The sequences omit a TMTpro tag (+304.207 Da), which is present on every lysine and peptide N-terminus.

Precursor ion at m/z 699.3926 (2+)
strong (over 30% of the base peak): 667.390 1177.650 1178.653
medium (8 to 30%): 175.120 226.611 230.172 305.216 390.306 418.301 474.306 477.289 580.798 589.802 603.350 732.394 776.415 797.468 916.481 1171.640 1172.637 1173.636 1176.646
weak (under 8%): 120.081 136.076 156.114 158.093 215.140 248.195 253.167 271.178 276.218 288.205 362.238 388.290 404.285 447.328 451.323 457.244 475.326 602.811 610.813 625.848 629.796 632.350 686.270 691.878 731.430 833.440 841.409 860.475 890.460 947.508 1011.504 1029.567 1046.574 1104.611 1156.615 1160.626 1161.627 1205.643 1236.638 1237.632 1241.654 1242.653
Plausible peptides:
- LM(ox)TEESVIR, 0.99
Molecular formula: C53[13C]7H105N13[15N]2O20S | Error: +10.7 ppm | Intensity explained: 38% | Bond coverage: 8 of 8 | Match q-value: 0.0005 | Neutral mass: 1396.771 Da
Fragment matches: y1 at 175.12, y2 at 288.21, y4 at 474.31, y5 at 603.35, y6 at 732.39, y7 at 833.44, b1 at 418.30, b6 at 1011.50, y1-NH3 at 158.09, y2-NH3 at 271.18, y8-CH4SO at 916.48, b4-CH4SO at 731.43, b5-CH4SO at 860.48, b6-CH4SO at 947.51, b7-CH4SO at 1046.57, b8-H2O at 1205.64, a1 at 390.31, precursor-CH4SO²⁺ at 667.39, cleaved tag at 305.22

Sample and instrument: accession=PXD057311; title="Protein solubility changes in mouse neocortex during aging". This sample is of Mus musculus origin. The study examines how protein solubility changes in mouse neocortex during aging, profiling the insoluble proteome (insolubilome) as a readout of proteostasis. Neocortex tissue fractions from mice of different ages were labelled with 18-plex TMT, pooled and fractionated, so every run contains all conditions. Sample conditions: run type: fraction series; material: neocortex; fraction: basic pH fraction 64. The peptides result from digestion with trypsin. MS2 spectra: HCD, acquired on Orbitrap Exploris 480.